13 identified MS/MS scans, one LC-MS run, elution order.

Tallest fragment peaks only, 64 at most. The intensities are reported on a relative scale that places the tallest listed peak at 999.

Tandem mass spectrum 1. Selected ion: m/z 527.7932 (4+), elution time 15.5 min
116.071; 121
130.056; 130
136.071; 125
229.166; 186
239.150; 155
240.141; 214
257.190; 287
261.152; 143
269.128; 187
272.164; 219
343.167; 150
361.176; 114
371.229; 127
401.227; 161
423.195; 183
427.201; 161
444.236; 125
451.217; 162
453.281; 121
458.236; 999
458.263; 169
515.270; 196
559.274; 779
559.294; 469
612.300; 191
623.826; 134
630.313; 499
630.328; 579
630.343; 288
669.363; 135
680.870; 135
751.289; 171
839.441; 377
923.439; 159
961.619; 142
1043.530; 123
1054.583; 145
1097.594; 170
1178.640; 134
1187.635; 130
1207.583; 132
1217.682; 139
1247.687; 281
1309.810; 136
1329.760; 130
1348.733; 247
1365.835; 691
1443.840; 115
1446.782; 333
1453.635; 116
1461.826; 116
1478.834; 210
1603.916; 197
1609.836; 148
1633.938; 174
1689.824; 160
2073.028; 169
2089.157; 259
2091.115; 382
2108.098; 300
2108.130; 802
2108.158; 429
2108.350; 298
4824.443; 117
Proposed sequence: KEKIYSAERFLIATGERP
Confidence in the match: 90%
Competing matches: -
PTMs: none
Cleavages seen: 8 of 17
Taxon: Homo sapiens
Neutral mass: 2107.144 Da
Peak labels: 116.071 [y1], 240.141 [b2-18], 272.164 [y2], 343.167 [GER internal], 371.229 [EKI internal], 401.227 [y3], 458.236 [y4], 559.274 [y5], 612.300 [y6-18], 630.328 [y6], 839.441 [y8-17], 1054.583 [precursor^2], 1348.733 [b11-17], 1446.782 [y13], 1461.826 [b12-17], 1478.834 [b12], 1609.836 [y14], 1633.938 [b14-17], 2108.158 [precursor]

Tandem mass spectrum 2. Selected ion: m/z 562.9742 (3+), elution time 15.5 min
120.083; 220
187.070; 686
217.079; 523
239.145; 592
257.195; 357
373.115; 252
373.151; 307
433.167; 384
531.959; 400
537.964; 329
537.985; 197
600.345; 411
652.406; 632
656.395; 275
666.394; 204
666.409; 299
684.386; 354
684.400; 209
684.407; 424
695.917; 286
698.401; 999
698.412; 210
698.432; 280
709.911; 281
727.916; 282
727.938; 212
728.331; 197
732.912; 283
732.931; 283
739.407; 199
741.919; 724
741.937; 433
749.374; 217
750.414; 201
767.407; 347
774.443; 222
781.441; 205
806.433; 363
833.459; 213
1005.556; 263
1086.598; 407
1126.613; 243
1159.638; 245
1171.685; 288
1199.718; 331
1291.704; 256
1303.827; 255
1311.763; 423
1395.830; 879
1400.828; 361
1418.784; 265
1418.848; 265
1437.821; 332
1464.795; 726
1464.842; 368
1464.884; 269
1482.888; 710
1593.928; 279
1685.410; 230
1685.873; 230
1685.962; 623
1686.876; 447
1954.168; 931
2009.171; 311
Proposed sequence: RKVNWM[Oxidation]VRLPVSEG
Confidence in the match: 90%
Competing matches: -
PTMs: oxidation on M6
Cleavages seen: 6 of 13
Taxon: Homo sapiens
Neutral mass: 1685.901 Da
Peak labels: 187.070 [y2-18], 600.345 [b9^2], 656.395 [a5], 666.394 [b5-18], 684.400 [b5], 698.401 [b11^2], 732.912 [b12-18^2], 739.407 [y7-18], 741.919 [b12^2], 806.433 [b13^2], 1086.598 [b8], 1171.685 [a9], 1199.718 [b9], 1395.830 [b11], 1418.848 [b12-64], 1464.842 [b12-18], 1482.888 [b12], 1593.928 [b13-18]

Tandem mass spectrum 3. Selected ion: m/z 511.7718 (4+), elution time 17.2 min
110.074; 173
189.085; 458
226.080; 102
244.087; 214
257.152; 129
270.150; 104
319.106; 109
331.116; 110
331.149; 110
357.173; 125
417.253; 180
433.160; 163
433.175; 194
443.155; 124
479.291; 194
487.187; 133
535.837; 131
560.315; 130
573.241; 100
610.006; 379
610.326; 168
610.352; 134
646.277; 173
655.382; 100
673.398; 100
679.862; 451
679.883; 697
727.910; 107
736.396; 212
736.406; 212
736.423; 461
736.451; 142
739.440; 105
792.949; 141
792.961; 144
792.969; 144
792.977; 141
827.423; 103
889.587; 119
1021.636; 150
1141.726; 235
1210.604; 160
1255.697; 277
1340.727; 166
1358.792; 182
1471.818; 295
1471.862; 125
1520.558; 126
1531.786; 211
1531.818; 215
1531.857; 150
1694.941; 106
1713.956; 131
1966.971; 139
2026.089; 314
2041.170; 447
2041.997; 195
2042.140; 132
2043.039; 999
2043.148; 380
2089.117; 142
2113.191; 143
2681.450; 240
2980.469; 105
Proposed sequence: SENEIICNALQRQKERL
Confidence in the match: 99%
Competing matches: -
PTMs: none
Cleavages seen: 10 of 16
Taxon: Homo sapiens
Neutral mass: 2043.058 Da
Peak labels: 189.085 [a2], 331.116 [b3], 357.173 [NEI internal], 417.253 [y3], 443.155 [b4-17], 479.291 [y7^2], 535.837 [y8^2], 573.241 [b5], 610.006 [y15^3], 655.382 [y5-18], 673.398 [y5], 679.862 [y11^2], 727.910 [y12-17^2], 736.406 [y12^2], 792.949 [y13^2], 1255.697 [y10], 1340.727 [y11-18], 1471.818 [y12], 1713.956 [y14]

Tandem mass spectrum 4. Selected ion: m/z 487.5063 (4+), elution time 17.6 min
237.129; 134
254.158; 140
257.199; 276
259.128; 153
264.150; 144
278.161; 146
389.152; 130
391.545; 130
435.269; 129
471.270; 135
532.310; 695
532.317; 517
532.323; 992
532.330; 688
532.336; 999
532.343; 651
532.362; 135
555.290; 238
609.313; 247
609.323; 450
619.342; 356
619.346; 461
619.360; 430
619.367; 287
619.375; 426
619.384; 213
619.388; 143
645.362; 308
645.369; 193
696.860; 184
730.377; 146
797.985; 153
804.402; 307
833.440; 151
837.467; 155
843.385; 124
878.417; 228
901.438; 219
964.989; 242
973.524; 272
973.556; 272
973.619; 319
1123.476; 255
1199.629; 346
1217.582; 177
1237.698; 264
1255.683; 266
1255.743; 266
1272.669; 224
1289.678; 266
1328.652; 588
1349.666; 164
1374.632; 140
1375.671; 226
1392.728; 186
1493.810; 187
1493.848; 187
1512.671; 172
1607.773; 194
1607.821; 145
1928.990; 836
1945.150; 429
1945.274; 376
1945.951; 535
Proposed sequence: NPKGSACSRIWQSPRFI
Confidence in the match: 90%
Competing matches: -
PTMs: none
Cleavages seen: 7 of 16
Taxon: Homo sapiens
Neutral mass: 1945.996 Da
Peak labels: 435.269 [y3], 532.323 [y4], 555.290 [b6], 619.360 [y5], 645.362 [y10^2], 696.860 [y11^2], 730.377 [y6-17], 804.402 [y14^2], 901.438 [b9], 1272.669 [y10-17], 1289.678 [y10], 1328.652 [b12], 1375.671 [y11-17], 1392.728 [y11], 1607.821 [y14]

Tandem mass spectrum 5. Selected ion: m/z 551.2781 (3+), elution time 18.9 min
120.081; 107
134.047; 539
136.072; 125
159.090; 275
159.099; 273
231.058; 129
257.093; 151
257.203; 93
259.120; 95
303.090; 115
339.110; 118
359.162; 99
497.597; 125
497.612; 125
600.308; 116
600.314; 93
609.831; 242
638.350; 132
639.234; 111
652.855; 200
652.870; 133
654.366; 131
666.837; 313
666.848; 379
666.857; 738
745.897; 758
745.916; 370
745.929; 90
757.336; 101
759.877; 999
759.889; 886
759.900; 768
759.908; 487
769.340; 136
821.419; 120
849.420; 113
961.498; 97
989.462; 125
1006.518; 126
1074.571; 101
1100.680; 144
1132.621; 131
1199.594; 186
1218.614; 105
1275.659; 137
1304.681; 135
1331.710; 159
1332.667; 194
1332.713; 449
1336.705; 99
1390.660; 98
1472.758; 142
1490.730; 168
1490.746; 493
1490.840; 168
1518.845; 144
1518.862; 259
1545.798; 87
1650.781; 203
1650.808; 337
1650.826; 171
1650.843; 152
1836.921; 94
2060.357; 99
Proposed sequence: SDRLQYSRIVGGWD
Confidence in the match: 99%
Competing matches: -
PTMs: none
Cleavages seen: 7 of 13
Taxon: Homo sapiens
Neutral mass: 1650.812 Da
Peak labels: 134.047 [y1], 159.090 [immonium W], 359.162 [b3], 600.308 [b5], 609.831 [b10^2], 638.350 [b11^2], 666.857 [b12^2], 759.889 [b13^2], 989.462 [b8-17], 1006.518 [b8], 1218.614 [b10], 1275.659 [b11], 1332.713 [b12]

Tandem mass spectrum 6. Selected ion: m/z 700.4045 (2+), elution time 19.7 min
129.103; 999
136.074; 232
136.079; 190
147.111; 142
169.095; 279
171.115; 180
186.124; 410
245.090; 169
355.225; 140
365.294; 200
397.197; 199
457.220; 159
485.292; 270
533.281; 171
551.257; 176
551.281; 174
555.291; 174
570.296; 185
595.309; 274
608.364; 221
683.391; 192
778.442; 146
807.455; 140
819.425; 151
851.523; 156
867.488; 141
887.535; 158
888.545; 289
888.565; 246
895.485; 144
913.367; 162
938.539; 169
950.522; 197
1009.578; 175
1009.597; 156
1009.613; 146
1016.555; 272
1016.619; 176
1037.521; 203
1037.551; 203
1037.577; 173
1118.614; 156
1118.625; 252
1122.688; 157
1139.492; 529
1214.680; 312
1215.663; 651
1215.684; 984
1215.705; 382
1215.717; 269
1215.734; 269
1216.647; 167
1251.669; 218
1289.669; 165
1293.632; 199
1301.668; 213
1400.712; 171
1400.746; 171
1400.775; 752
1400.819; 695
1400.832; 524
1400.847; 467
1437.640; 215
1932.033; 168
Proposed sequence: GKPTEGALIALAMK
Confidence in the match: 90%
Competing matches: -
PTMs: none
Cleavages seen: 8 of 13
Taxon: Homo sapiens
Neutral mass: 1398.794 Da
Peak labels: 129.103 [y1-18], 147.111 [y1], 169.095 [b2-17], 186.124 [b2], 570.296 [b6], 867.488 [b9], 887.535 [y9], 938.539 [b10], 1016.555 [y10], 1122.688 [b12], 1214.680 [y12]

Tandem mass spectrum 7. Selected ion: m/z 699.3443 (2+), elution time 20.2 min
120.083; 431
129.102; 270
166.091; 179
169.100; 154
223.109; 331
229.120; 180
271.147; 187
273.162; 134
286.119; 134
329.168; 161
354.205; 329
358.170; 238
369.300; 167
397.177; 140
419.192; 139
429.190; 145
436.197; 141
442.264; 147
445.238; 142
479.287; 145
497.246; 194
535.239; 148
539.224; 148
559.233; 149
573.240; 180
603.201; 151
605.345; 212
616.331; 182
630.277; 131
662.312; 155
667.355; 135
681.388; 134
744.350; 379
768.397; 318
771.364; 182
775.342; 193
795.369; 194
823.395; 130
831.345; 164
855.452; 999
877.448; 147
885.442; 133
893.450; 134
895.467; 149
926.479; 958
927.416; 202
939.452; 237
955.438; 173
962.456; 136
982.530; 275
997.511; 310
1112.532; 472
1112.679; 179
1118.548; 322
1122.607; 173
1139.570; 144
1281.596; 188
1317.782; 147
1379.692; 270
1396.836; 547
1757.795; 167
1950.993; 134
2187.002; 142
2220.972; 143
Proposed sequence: ESAQSKMLSGVGGF
Confidence in the match: 90%
Competing matches: -
PTMs: none
Cleavages seen: 6 of 13
Neutral mass: 1396.674 Da
Peak labels: 120.083 [immonium F], 166.091 [y1], 223.109 [y2], 744.350 [b7-18], 877.448 [y9-18], 895.467 [y9], 962.456 [b9], 982.530 [y10], 1118.548 [b11]

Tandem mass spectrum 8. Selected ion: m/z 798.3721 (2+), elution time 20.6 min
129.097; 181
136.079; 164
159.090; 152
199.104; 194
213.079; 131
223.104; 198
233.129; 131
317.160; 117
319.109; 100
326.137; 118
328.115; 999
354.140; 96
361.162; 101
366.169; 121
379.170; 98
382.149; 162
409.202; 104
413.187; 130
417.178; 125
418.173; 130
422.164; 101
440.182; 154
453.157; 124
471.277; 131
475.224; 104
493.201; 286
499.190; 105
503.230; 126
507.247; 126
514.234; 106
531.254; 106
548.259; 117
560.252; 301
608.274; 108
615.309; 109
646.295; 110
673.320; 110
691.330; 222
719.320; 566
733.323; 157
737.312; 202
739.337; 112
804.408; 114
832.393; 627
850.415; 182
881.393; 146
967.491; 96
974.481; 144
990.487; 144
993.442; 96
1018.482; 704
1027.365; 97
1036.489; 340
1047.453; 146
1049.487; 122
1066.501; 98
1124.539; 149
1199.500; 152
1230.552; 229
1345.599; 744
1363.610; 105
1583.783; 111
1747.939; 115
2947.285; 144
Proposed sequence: EPASSGAHIWPDDIT
Confidence in the match: 90%
Competing matches: -
PTMs: none
Cleavages seen: 5 of 14
Taxon: Homo sapiens
Neutral mass: 1594.730 Da
Peak labels: 159.090 [immonium W], 199.104 [a2], 328.115 [PDD internal], 560.252 [y5], 673.320 [b13-18^2], 719.320 [b8-18], 737.312 [b8], 832.393 [b9-18], 850.415 [b9], 1018.482 [b10-18], 1036.489 [b10], 1049.487 [y9-18], 1124.539 [y10], 1230.552 [b12-18], 1345.599 [b13-18], 1363.610 [b13]

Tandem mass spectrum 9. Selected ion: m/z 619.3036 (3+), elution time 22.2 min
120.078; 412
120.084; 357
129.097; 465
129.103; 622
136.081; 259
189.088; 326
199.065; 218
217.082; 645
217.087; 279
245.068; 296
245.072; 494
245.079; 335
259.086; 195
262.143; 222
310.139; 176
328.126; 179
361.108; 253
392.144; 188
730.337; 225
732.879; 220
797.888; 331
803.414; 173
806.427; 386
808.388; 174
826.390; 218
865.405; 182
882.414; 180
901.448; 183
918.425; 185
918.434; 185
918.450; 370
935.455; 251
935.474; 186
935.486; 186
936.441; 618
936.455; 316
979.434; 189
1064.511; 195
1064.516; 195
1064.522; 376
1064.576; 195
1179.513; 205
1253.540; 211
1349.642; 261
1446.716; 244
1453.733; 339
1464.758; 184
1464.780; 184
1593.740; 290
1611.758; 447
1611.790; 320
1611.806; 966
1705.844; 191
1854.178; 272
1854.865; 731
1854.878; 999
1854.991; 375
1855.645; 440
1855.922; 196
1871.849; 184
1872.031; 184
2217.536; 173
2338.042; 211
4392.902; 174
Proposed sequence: DEFSEAIKAFRGQDDK
Confidence in the match: 90%
Competing matches: -
PTMs: none
Cleavages seen: 7 of 15
Taxon: Homo sapiens
Neutral mass: 1854.889 Da
Peak labels: 120.078 [immonium F], 129.103 [y1-18], 189.088 [y3^2], 217.082 [a2], 245.079 [b2], 262.143 [y2], 392.144 [b3], 732.879 [y13^2], 797.888 [b14^2], 806.427 [y14^2], 865.405 [y7], 918.450 [y8-18], 936.455 [y8], 1064.522 [y9], 1446.716 [y13-18], 1464.758 [y13], 1593.740 [y14-18], 1611.806 [y14]

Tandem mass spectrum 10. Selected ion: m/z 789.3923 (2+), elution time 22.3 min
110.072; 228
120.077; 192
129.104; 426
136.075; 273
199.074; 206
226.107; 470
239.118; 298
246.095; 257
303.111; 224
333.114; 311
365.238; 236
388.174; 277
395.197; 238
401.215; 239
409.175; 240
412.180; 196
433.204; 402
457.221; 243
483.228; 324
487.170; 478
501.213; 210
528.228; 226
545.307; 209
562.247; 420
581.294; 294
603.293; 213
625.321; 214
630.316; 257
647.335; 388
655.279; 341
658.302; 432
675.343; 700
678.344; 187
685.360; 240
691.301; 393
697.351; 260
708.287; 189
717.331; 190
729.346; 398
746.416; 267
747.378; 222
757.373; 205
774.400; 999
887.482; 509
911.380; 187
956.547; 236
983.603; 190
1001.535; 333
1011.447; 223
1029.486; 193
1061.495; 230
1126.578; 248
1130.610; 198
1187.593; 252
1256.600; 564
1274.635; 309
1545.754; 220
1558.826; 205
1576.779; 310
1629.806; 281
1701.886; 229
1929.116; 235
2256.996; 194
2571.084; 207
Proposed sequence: KNMGMIVINEGSLDG
Confidence in the match: 99%
Competing matches: -
PTMs: none
Cleavages seen: 8 of 14
Taxon: Homo sapiens
Neutral mass: 1576.770 Da
Peak labels: 303.111 [NMG internal], 433.204 [MGMI internal], 562.247 [b5], 647.335 [a6], 658.302 [b6-17], 675.343 [b6], 685.360 [b13-18^2], 691.301 [y7], 746.416 [a7], 757.373 [b7-17], 774.400 [b7], 887.482 [b8], 1001.535 [b9], 1130.610 [b10], 1187.593 [b11], 1256.600 [b12-18], 1274.635 [b12]

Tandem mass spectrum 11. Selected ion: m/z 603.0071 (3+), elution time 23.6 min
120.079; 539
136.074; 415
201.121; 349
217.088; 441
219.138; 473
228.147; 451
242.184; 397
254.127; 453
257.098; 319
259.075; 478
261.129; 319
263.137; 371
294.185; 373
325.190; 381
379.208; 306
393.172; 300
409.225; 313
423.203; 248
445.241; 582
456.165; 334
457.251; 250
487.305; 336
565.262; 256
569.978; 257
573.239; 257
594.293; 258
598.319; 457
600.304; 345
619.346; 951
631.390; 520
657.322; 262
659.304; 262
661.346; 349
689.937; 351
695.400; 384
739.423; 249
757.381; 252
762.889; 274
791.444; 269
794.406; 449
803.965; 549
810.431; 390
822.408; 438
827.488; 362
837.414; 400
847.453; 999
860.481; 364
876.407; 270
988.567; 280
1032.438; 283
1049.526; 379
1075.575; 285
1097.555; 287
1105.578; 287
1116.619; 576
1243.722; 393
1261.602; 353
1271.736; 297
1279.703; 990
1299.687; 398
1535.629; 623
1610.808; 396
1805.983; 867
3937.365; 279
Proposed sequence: ISEVVYGAKLQPLDFK
Confidence in the match: 99%
Competing matches: -
PTMs: none
Cleavages seen: 9 of 15
Taxon: Bos taurus
Neutral mass: 1805.999 Da
Peak labels: 120.079 [immonium F], 136.074 [immonium Y], 201.121 [b2], 294.185 [y2], 619.346 [y5], 739.423 [y13^2], 803.965 [y14^2], 822.408 [b15-17^2], 847.453 [y15^2], 860.481 [y7], 988.567 [y8], 1116.619 [y10], 1279.703 [y11]

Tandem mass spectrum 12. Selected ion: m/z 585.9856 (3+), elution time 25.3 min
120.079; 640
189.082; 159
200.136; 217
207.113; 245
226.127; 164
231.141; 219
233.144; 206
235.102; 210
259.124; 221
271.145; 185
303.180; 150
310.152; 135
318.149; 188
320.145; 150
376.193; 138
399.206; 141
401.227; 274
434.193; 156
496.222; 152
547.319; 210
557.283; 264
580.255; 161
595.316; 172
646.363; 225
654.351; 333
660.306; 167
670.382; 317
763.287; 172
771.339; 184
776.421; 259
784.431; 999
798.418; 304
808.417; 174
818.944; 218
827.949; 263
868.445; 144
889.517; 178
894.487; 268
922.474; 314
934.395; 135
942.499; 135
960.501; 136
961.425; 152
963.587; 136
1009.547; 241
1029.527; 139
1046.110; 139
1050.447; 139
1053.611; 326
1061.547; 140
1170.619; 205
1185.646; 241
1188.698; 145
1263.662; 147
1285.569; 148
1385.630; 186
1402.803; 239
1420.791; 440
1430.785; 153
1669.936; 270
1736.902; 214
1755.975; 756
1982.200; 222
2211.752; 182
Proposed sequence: TSFLDLYRNPKSLTT
Confidence in the match: 90%
Competing matches: -
PTMs: none
Cleavages seen: 5 of 14
Taxon: Homo sapiens
Neutral mass: 1754.935 Da
Peak labels: 120.079 [immonium F], 318.149 [b3-18], 376.193 [FLD internal], 595.316 [b10-18^2], 654.351 [y11^2], 784.431 [y13^2], 818.944 [b14^2], 827.949 [y14^2], 1402.803 [y12-18], 1420.791 [y12]

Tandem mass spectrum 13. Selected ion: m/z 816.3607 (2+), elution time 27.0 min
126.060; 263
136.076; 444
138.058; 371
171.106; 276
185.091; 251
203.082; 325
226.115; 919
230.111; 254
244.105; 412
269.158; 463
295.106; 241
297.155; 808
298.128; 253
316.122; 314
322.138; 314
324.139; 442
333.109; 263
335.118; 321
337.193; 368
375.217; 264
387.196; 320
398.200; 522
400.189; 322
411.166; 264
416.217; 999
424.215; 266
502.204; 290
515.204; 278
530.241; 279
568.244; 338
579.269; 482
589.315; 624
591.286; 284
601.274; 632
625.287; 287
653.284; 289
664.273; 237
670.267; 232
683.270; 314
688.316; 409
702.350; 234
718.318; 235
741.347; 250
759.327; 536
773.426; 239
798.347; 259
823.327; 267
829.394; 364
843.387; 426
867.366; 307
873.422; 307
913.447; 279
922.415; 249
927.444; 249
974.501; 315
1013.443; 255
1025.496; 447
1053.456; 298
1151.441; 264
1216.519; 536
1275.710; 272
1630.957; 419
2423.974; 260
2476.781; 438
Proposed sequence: ADPSMVSAYMYPAGAT
Confidence in the match: 90%
Competing matches: -
PTMs: none
Cleavages seen: 7 of 15
Taxon: Homo sapiens
Neutral mass: 1630.707 Da
Peak labels: 136.076 [immonium Y], 230.111 [y3-18], 297.155 [PAGA internal], 398.200 [y5-18], 416.217 [y5], 502.204 [b5], 601.274 [b6], 688.316 [b7], 741.347 [b8-18], 759.327 [b8], 922.415 [b9], 1013.443 [y10-18], 1053.456 [b10], 1216.519 [b11]

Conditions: The analysed material came from Homo sapiens. The sample: run type: fraction series; strain: IHW09013; material: HLA-homozygous B lymphoblastoid cells; medium: RPMI with 15% fetal bovine serum and sodium pyruvate; extract: HLA-DQ-bound peptides (SPVL3 antibody affinity eluate); fraction: RP-HPLC fraction 22. There was no protease digestion in this experiment. The mass spectrometer used for acquisition was TripleTOF 5600.